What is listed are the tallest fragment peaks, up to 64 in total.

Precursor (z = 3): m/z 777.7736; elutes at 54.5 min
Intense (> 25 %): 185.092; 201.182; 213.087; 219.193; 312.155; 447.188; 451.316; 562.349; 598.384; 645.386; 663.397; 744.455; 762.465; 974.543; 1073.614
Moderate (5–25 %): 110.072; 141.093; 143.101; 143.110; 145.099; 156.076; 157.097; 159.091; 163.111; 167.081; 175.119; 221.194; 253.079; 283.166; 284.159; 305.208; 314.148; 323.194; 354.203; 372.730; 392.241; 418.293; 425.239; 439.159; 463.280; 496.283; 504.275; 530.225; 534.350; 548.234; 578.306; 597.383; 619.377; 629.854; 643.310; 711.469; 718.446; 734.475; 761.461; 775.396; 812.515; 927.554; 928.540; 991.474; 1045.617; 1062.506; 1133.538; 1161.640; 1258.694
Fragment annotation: 451.316 y1 +K(itraq8); 598.384 y2 +F; 711.469 y3 +L; 812.515 y4 +T; 1161.640 y7 +SFD; 1258.694 y8 +P; 629.854 y8^2; 392.241 b1 +(itraq8)-S; 463.280 b2 +A; 562.349 b3 +V; 663.397 b4 +T; 762.465 b5 +V; 974.543 b7 +PD; 1073.614 b8 +V; 645.386 b4-H2O; 744.455 b5-H2O; 534.350 a3; 1045.617 a8; 157.097 int. PS-CO; 167.081 int. PS-H2O; 185.092 int. PS; 213.087 int. PD; 284.159 int. VPS; 312.155 int. VPD; 447.188 int. PSFD; 548.234 int. PSFDT; 643.310 int. PDVPSF
Candidate: (itraq8)-SAVTVPDVPSFDTLFK(itraq8) (prob. 99%)
Mods: an iTRAQ 8-plex tag on the N-terminus and an iTRAQ 8-plex tag on K16; Formula: C94[13C]14H171N23[15N]2O31; Precursor error: +0.3 ppm; Share of listed intensity explained: 64%; Measured neutral mass: 2330.299 Da; Residues whose order the peaks leave open: P6-D7, S10-D12

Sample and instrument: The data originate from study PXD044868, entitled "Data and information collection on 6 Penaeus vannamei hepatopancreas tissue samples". The sample material stems from Penaeus vannamei. Recorded for this sample: material: hepatopancreas; treatment: white spot syndrome virus infection; time: 12 h post infection. Protease for the digest: trypsin. Data were collected on Q Exactive HF.